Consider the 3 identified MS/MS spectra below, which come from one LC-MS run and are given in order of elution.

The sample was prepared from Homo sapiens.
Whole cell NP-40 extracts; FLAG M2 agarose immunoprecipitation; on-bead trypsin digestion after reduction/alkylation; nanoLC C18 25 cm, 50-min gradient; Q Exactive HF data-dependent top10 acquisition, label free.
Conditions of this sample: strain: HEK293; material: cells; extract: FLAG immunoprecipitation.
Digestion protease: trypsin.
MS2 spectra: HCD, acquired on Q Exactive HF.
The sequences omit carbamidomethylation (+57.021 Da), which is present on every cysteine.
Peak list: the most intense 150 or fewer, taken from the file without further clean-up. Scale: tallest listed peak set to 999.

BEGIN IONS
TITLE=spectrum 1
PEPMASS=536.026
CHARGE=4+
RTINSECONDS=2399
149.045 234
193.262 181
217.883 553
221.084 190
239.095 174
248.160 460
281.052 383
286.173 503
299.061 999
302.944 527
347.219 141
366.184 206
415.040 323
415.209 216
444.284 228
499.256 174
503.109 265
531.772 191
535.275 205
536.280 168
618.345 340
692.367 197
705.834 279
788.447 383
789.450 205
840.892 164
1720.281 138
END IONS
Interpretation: HKVYACEVTHQGLSSPVTK
Certainty: 90%
Fragment assignments: y2 +TK (248.160), y4 +PV (444.284), y6 +SS (618.345), y8 +GL (788.447), b12^2 (705.834), b3-18 (347.219), b15-17^2 (840.892), precursor-17^4 (531.772), y8 M+1 (789.450)

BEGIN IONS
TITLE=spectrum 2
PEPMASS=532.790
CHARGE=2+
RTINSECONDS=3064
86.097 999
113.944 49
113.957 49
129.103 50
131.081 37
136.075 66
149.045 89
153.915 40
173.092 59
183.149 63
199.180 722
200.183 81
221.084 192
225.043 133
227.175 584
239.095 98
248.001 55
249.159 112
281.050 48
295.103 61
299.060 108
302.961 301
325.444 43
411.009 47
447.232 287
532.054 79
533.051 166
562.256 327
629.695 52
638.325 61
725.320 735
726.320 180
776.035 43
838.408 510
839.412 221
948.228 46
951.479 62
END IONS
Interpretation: LLIYDASNR
Certainty: 90%
Fragment assignments: y4 (447.232), y5 +D (562.256), y6 +Y (725.320), y7 +I (838.408), y8 +L (951.479), b2 +LL (227.175), a2 (199.180), imm L/I (86.097), imm Y (136.075), a2 M+1 (200.183), y6 M+1 (726.320), y7 M+1 (839.412)

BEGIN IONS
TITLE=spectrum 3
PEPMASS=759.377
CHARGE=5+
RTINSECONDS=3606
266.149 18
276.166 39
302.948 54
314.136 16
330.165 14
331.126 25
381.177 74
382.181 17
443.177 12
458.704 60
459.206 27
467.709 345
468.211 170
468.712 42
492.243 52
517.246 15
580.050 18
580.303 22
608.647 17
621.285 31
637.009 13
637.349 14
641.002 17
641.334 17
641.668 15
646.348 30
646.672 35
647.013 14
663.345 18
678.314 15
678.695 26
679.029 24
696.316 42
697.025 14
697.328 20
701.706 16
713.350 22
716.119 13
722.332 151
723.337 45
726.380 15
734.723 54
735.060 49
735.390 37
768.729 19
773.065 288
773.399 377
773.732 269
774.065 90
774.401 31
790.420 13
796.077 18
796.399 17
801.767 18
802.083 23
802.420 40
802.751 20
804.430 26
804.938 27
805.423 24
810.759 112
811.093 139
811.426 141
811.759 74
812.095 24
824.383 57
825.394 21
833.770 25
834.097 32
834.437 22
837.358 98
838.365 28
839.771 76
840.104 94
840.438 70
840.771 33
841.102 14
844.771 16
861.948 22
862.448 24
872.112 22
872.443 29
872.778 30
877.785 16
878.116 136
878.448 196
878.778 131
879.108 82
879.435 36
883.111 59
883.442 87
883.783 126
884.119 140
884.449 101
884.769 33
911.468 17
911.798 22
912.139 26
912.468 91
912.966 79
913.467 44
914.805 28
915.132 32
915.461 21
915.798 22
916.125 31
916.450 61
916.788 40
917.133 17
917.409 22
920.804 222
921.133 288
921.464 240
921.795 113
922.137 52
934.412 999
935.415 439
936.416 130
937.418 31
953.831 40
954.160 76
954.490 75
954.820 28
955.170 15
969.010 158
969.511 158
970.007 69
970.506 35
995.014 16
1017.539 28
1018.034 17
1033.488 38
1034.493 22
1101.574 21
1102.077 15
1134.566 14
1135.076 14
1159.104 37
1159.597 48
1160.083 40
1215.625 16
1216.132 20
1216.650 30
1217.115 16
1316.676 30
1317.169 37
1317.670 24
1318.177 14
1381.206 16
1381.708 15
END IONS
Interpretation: TLDPERLGREGVQKEDIPPADLSDQVPDTESETR
Certainty: 99%
Species: Homo sapiens
Fragment assignments: y2 +TR (276.166), y4 +SE (492.243), y5 +E (621.285), y6 +T (722.332), y7 +D (837.358), y8 +P (934.412), y8^2 (467.709), y9 +V (1033.488), y9^2 (517.246), b3 +TLD (330.165), b13^2 (726.380), b14^2 +K (790.420), b16^2 +ED (912.468), b16^3 (608.647), b17^2 +I (969.010), b17^3 (646.348), b18^2 +P (1017.539), b18^3 (678.695), b20^2 +PA (1101.574), b20^3 (734.723), b21^2 +D (1159.104), b21^3 (773.065), b22^2 +L (1215.625), b22^3 (810.759), b23^3 +S (839.771), b24^2 +D (1316.676), b24^3 (878.116), b25^3 +Q (920.804), b26^3 +V (953.831), y8-18^2 (458.704), internal-PPA (266.149), internal-PDT (314.136), internal-SDQ (331.126), internal-PPAD (381.177), internal-PDTE (443.177), internal-PPAD M+1 (382.181), y8-18^2 M+1 (459.206), y8^2 M+1 (468.211), y8^2 M+2 (468.712), b18^3 M+1 (679.029), y6 M+1 (723.337), b20^3 M+1 (735.060), b20^3 M+2 (735.390), b21^3 M+1 (773.399), b21^3 M+2 (773.732), b21^3 M+3 (774.065), b22^3 M+1 (811.093), b22^3 M+2 (811.426), b22^3 M+3 (811.759), y7 M+1 (838.365), b23^3 M+1 (840.104), b23^3 M+2 (840.438), b23^3 M+3 (840.771), b24^3 M+1 (878.448), b24^3 M+2 (878.778), b24^3 M+3 (879.108), b16^2 M+1 (912.966), b16^2 M+2 (913.467), b25^3 M+1 (921.133), b25^3 M+2 (921.464), b25^3 M+3 (921.795), y8 M+1 (935.415), y8 M+2 (936.416), y8 M+3 (937.418), b26^3 M+1 (954.160), b26^3 M+2 (954.490), b26^3 M+3 (954.820), b17^2 M+1 (969.511), b17^2 M+2 (970.007), b17^2 M+3 (970.506), b18^2 M+1 (1018.034), y9 M+1 (1034.493), b20^2 M+1 (1102.077), b21^2 M+1 (1159.597), b22^2 M+1 (1216.132), b24^2 M+1 (1317.169), b24^2 M+2 (1317.670), b24^2 M+3 (1318.177)